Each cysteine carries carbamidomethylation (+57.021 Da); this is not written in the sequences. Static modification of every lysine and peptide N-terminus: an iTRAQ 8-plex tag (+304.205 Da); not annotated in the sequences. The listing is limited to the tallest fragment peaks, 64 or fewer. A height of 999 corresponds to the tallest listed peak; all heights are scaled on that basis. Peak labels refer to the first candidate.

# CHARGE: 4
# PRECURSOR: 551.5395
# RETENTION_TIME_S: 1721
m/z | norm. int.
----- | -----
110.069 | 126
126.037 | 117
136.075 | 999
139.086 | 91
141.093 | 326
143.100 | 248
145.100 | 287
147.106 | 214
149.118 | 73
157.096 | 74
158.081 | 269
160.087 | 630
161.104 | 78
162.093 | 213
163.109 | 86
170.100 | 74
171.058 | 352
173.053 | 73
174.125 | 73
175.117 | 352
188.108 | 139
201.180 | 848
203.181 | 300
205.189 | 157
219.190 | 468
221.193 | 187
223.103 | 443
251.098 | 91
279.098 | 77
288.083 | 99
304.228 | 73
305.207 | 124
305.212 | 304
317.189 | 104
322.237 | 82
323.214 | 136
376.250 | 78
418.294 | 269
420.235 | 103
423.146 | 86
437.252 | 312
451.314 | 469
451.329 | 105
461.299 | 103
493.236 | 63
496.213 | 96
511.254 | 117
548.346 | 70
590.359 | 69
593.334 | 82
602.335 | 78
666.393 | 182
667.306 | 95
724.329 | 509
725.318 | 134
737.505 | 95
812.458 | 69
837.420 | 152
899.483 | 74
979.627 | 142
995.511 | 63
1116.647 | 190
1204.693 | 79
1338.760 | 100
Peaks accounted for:
- 175.12: y(1) +R
- 437.25: y(3) +YV
- 667.31: y(5) +DD
- 724.33: y(6) +G
- 837.42: y(7) +L
- 737.51: b(1) +K
- 1116.65: b(4) +TYD
- 602.34: b(5)^2 +S
- 725.32: y(12)-17^2
- 593.33: b(5)-18^2
- 288.08: internal-GDD
- 136.08: immonium Y
- 305.21: tag ion
What it could be:
  KTYDSYLGDDYVR (near certain, 99%)
Formula: C85[13C]14H151N23[15N]2O31
Calculated mass: 2202.1418 Da
Precursor mass error: -5.9 ppm
Share of listed intensity explained: 27%
Cleavages seen: 8 of 12
Protein: Serotransferrin (TF, Q29443)
Location: 670-682

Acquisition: Sampled organism(s): Mus musculus. An isogenic pair of normal and Ras-transformed NIH-3T3 mouse fibroblasts was used to test how three chemically different Hsp90 inhibitors (geldanamycin, PU-H71, pochoxime A) change the proteome, and whether transformed cells are more sensitive. Cells were treated at IC25 doses or with DMSO for 24 h, and the eight conditions were multiplexed with iTRAQ 8-plex in three biological experiments, each fractionated before LC-MS/MS. Sample conditions: material: cultured fibroblast cells; time: 24 h treatment; medium: DMEM with 10% fetal bovine serum; mixed in run: normal NIH-3T3 and Ras-transformed NIH-3T3 cells treated with vehicle (DMSO), geldanamycin, PU-H71 or pochoxime A. The digest was prepared with trypsin. The measurements were made on TripleTOF 5600.